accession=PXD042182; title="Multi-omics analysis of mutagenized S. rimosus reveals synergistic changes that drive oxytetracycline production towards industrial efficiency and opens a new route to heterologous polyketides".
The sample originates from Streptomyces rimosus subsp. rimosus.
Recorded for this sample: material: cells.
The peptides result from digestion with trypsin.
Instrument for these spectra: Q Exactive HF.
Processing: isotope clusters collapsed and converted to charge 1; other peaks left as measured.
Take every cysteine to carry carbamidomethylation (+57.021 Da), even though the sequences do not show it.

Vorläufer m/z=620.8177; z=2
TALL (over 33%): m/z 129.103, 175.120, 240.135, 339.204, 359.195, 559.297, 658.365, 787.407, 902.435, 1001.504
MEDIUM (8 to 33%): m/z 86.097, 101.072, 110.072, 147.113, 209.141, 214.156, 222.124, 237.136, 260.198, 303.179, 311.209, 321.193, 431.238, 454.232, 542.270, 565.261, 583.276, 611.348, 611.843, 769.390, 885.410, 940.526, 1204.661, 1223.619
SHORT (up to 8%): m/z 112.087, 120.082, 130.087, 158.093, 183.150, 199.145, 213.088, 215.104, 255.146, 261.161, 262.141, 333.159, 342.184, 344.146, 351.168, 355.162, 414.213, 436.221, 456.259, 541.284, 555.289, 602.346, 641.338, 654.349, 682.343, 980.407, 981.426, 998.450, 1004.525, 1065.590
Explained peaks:
| m/z | ion |
|---|---|
| 175.120 | y1 |
| 303.179 | y2 |
| 431.238 | y3 |
| 559.297 | y4 |
| 658.365 | y5 |
| 787.407 | y6 |
| 902.435 | y7 |
| 1001.504 | y8 |
| 240.135 | b2 |
| 339.204 | b3 |
| 454.232 | b4 |
| 583.276 | b5 |
| 682.343 | b6 |
| 158.093 | y1-17 |
| 414.213 | y3-17 |
| 541.284 | y4-18 |
| 542.270 | y4-17 |
| 641.338 | y5-17 |
| 885.410 | y7-17 |
| 222.124 | b2-18 |
| 321.193 | b3-18 |
| 436.221 | b4-18 |
| 565.261 | b5-18 |
| 333.159 | b6-17^2 |
| 311.209 | a3 |
| 654.349 | a6 |
| 215.104 | internal VD |
| 344.146 | internal VDE |
| 101.072 | immonium Q |
| 112.087 | immonium R-17 |
Putative IDs:
1) (pyro)-QKVDEVQQQR [firm]
Modifications: cyclisation to pyroglutamate on the N-terminus | Calculated monoisotopic mass: 1239.6208 Da | Error: +0.1 ppm | Cleavages seen: 8 of 9 | Source protein: Antitoxin (SRIMR7_13220, A0ABY3YYJ5) | Protein's organism: Streptomyces rimosus